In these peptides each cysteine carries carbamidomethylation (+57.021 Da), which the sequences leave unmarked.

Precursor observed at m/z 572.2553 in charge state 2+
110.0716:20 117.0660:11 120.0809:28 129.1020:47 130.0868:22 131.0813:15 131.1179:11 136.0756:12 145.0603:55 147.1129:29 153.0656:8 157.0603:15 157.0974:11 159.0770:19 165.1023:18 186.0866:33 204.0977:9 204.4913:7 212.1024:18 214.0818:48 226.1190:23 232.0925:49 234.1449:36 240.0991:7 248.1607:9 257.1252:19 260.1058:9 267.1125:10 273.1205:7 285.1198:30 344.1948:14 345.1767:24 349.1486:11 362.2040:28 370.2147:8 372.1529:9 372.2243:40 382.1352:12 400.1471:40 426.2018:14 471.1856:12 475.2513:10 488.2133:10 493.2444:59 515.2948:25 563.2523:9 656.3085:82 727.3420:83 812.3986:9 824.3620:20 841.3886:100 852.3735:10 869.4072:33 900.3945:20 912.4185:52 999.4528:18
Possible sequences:
#1 SGSANAYMQSK - 0.99
PTMs: none | Chemical formula: C46H74N14O18S | Calculated monoisotopic mass: 1142.5026 Da | Measured neutral mass: 1142.496 Da | Stretches of unproven order: S1-G2
Annotated peaks: a2 = 117.0660, y1-H2O = 129.1020, y1-NH3 = 130.0868, internal-SA-CO = 131.0813, immonium Y = 136.0756, b2 = 145.0603, y1 = 147.1129, internal-SA = 159.0770, internal-AN = 186.0866, a3 = 204.0977, b3-H2O = 214.0818, b3 = 232.0925, y2 = 234.1449, internal-ANA = 257.1252, internal-MQ = 260.1058, internal-SAN = 273.1205, b4-H2O = 285.1198, y3-H2O = 344.1948, y3-NH3 = 345.1767, internal-NAY = 349.1486, y3 = 362.2040, b5-NH3 = 400.1471, b6-NH3 = 471.1856, b6 = 488.2133, y4 = 493.2444, prec-H2O^2 = 563.2523, y5 = 656.3085, y6 = 727.3420, y7-NH3 = 824.3620, y7 = 841.3886, y8 = 912.4185, y9 = 999.4528

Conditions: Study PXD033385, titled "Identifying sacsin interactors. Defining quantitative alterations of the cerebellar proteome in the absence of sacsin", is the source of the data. Organisms in this study: Homo sapiens and Mus musculus. Conditions of this sample: strain: C57BL/6; material: cerebellum; genotype: Sacs knockout; extract: whole tissue lysate (8 M urea); method: Orbitrap Exploris 480. Enzyme: trypsin. Fragmentation was carried out by HCD.